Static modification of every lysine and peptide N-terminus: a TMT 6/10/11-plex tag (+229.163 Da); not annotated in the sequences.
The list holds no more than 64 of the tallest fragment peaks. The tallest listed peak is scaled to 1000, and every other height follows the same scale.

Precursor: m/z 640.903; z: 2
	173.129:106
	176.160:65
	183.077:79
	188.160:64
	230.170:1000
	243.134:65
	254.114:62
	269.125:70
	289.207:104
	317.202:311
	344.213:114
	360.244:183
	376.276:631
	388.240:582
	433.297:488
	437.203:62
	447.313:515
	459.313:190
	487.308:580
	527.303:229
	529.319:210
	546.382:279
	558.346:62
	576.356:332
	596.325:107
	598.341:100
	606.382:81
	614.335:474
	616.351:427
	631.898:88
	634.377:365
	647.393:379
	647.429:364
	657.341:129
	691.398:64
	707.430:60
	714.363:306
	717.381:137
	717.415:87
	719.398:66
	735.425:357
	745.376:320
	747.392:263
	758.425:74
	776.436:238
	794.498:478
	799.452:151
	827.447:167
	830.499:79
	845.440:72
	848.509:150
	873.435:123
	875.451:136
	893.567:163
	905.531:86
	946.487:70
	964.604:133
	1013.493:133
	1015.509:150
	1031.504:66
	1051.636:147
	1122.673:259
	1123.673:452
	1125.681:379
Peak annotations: 376.276 is y1 +K; 433.297 is y2 +G; 546.382 is y3 +L; 647.429 is y4 +T; 794.498 is y5 +F; 893.567 is y6 +V; 964.604 is y7 +A; 317.202 is b1 +S; 388.240 is b2 +A; 487.308 is b3 +V; 634.377 is b4 +F; 735.425 is b5 +T; 848.509 is b6 +L; 905.531 is b7 +G; 717.415 is b5-H2O; 830.499 is b6-H2O; 289.207 is a1; 360.244 is a2; 459.313 is a3; 606.382 is a4; 707.430 is a5; 631.898 is p-H2O^2; 230.170 is whole tag
Best match: SAVFTLGK
Confidence in the match: high
PTMs: only the fixed ones; Molecular formula: C54[13C]8H103N11[15N]2O15; Calculated monoisotopic mass: 1279.7906 Da; Bonds covered: 7 of 7; Stretches of unproven order: none
Likely interfering peptide: ALDSMQASLEAEAK/3 at m/z 641.35, with 447.313 is y2; 529.319 is b3; 576.356 is y3; 616.351 is b4; 647.393 is y4; 747.392 is b5; 776.436 is y5; 875.451 is b6; 946.487 is b7

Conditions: The sample was prepared from Drosophila melanogaster. The study asks how the skeletal muscle proteome of Drosophila changes with age, as part of work on the ubiquitin-conjugating enzyme UBE2D/eff in proteostasis. Thoraces from young (1-week) and old (8-week) male w1118 flies (5 biological replicates each) were TMT-labelled, pooled and fractionated, so every run holds all samples. Sample conditions: run type: fraction series; strain: w1118; material: thorax (skeletal muscle), male; mixed conditions: age 1 week and 8 weeks; fraction: 13. Proteolytic enzyme: trypsin. Spectra from Orbitrap Fusion, fragmentation method HCD.